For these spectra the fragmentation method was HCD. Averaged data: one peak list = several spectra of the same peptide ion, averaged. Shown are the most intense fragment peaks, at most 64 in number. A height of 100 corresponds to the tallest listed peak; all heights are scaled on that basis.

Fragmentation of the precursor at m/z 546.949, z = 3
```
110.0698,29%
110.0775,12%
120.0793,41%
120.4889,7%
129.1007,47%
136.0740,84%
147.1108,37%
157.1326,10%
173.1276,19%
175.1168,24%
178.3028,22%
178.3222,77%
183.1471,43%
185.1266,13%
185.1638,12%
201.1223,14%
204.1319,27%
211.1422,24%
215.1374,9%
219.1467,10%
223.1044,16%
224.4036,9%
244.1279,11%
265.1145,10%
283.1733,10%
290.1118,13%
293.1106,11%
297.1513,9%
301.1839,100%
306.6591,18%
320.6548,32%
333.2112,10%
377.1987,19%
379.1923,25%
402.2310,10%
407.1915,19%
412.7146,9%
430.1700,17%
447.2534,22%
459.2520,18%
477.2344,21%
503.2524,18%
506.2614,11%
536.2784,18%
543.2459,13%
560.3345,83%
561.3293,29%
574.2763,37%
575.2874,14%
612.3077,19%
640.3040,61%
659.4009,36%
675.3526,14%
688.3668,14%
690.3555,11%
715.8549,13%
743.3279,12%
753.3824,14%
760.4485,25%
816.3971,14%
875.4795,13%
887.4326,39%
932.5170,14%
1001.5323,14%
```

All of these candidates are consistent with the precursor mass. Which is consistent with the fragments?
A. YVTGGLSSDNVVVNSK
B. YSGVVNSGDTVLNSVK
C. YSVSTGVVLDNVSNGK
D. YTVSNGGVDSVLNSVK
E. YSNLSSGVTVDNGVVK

(B)

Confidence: 0.99
Peak assignments: y1 (147.1108), y3 (333.2112), y4 (447.2534), y5 (560.3345), y6 (659.4009), y7 (760.4485), y8 (875.4795), y9 (932.5170), b4 (407.1915), b5 (506.2614), y1-H2O (129.1007), y10-H2O (1001.5323), b3-H2O (290.1118), a2 (223.1044), a4 (379.1923), internal-SGV (244.1279), imm Y (136.0740), y5 isotope (561.3293)